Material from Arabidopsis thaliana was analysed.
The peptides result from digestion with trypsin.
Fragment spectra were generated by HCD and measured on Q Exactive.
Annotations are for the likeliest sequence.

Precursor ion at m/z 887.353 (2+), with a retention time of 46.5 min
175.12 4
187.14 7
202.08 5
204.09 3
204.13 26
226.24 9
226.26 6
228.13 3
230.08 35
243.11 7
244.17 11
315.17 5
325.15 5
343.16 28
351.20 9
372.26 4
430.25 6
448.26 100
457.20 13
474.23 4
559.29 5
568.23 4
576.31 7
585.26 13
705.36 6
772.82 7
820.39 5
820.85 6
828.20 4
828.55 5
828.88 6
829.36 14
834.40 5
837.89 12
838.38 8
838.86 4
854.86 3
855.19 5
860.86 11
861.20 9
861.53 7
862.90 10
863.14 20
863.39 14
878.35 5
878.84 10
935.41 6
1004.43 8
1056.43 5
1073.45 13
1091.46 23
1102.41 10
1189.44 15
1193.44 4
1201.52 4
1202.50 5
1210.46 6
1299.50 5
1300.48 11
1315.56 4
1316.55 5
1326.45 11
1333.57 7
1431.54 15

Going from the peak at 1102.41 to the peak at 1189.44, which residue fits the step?
Spacing 87.03 -> serine (S), residue mass 87.03.

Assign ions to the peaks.
204.13 (y2 +GK), 351.20 (y3 +F), 448.26 (y4 +P), 576.31 (y5 +Q), 705.36 (y6 +E), 820.39 (y7 +D), 935.41 (y8 +D), 1102.41 (y9 +S(ph)), 1189.44 (y10 +S), 1431.54 (y12 +NQ), 772.82 (y13 2+ +L), 230.08 (b2 +ND), 343.16 (b3 +L), 457.20 (b4 +N), 585.26 (b5 +Q), 1326.45 (b11), 430.25 (y4-H2O), 559.29 (y5-NH3), 1004.43 (y9-H3PO4), 1091.46 (y10-H3PO4), 1299.50 (y11-H2O), 1300.48 (y11-NH3), 1333.57 (y12-H3PO4), 325.15 (b3-H2O), 568.23 (b5-NH3), 202.08 (a2), 315.17 (a3), 878.35 (precursor-H2O 2+), 878.84 (precursor-NH3 2+), 228.13 (int(LN)), 243.11 (int(NQ))

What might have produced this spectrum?
NDLNQSS(ph)DDEQPFGK 98%

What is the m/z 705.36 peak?
For m/z 705.36, the assignment is y6: the last 6 residues (EQPFGK), charge 1+.

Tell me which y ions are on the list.
y2, y3, y4, y5, y6, y7, y8, y9, y10, y12 and y13.

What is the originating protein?
UPF0725 protein At3g19520 (At3g19520, Q9LH42), residues 294 to 308 (not unique: other genes encoding it, 3).

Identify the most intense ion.
It is y4 at m/z 448.26: the last 4 residues (PFGK), charge 1+.